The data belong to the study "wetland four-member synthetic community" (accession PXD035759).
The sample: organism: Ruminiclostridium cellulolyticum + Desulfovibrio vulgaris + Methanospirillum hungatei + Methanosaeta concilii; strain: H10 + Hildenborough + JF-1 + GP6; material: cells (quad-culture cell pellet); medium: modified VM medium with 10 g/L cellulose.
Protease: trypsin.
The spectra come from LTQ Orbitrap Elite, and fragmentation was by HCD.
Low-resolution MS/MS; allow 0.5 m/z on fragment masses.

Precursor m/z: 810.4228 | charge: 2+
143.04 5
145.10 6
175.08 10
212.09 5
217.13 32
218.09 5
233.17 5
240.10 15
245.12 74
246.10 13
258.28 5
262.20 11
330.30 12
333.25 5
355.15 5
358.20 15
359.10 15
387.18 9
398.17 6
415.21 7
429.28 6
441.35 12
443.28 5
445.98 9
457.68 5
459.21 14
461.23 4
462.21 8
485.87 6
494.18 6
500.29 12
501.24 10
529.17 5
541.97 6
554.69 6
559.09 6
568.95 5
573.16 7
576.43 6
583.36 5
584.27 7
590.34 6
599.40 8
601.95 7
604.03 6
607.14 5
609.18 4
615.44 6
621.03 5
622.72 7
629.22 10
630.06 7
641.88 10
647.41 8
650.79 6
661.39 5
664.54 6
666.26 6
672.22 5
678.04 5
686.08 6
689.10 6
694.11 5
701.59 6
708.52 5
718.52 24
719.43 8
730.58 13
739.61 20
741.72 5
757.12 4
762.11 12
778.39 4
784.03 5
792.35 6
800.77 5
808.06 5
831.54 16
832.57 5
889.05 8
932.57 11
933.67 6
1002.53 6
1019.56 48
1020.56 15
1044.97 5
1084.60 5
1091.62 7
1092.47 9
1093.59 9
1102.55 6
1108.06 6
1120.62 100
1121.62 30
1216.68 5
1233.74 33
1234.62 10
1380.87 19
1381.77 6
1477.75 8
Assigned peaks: 175.08 y1 +R, 262.20 y2 +S, 333.25 y3 +A, 462.21 y4 +E, 590.34 y5 +Q, 718.52 y6 +Q, 831.54 y7 +L, 932.57 y8 +T, 1019.56 y9 +S, 1120.62 y10 +T, 1233.74 y11 +I, 1380.87 y12 +F, 1477.75 y13 +P, 739.61 y13^2, 240.10 b3 +AAP, 387.18 b4 +F, 500.29 b5 +I, 245.12 y2-NH3, 1102.55 y10-H2O, 1216.68 y11-NH3, 730.58 y13-H2O^2, 583.36 b6-H2O, 719.43 y6 M+1, 832.57 y7 M+1, 933.67 y8 M+1, 1020.56 y9 M+1, 1121.62 y10 M+1, 1234.62 y11 M+1, 1381.77 y12 M+1
Peptide matches:
  AAPFITSTLQQEASR (firm)
Molecular formula: C70H114N20O24
Calculated monoisotopic mass: 1618.8315 Da
Precursor error: -0.3 ppm
Intensity explained: 52%
Cleavages seen: 13 of 14
Organism: Ruminiclostridium cellulolyticum
Precursor neutral mass: 1618.831 Da
Termini: one end was not made by the enzyme